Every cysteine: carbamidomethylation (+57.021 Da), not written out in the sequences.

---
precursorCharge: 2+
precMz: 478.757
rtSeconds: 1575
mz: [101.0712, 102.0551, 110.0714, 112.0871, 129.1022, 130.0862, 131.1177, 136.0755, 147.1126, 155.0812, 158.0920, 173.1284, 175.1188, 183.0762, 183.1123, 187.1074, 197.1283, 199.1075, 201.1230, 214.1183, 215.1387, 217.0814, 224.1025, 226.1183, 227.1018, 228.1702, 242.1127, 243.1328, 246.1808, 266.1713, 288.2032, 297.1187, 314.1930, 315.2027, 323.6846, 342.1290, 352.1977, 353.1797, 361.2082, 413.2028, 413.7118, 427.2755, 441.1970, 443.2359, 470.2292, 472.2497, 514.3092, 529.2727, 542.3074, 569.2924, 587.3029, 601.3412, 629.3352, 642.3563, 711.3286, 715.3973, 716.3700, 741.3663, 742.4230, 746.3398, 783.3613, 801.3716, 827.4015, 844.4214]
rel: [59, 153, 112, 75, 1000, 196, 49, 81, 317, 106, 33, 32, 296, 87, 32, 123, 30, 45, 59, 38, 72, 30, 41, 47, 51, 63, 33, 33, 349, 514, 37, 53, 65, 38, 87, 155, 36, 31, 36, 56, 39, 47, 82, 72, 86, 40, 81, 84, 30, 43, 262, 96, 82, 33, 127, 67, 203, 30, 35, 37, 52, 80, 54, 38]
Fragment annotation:
147.11	y1 +K
246.18	y2 +V
361.21	y3 +D
587.30	y5 +PE
715.40	y6 +K
242.11	b2 +(fo)-NV
711.33	b6
129.10	y1-18
130.09	y1-17
228.17	y2-18
569.29	y5-18
224.10	b2-18
352.20	b3-18
353.18	b3-17
214.12	a2
342.13	internal PED
441.20	internal PEDV
102.06	immonium E
Candidate: (fo)-NVKPEDVK
Probability: 85%
Other candidates: none of these, probability 15%
Molecular formula: C41H69N11O15 | Theoretical neutral mass: 955.4975 Da | Intensity explained: 46% | Bond coverage: 5 of 7 | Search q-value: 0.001 | Order not shown by the fragments: N1-V2, P4-E5

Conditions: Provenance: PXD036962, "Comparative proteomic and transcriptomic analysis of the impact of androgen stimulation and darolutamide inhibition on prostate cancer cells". The sample was sourced from Homo sapiens. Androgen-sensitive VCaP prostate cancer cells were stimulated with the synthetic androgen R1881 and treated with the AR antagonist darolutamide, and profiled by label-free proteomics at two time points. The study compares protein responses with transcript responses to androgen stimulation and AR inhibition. Conditions of this sample: strain: VCaP; material: prostate cancer cell line. Enzymatic digestion was performed using trypsin. Fragmentation: HCD; instrument: Q Exactive Plus.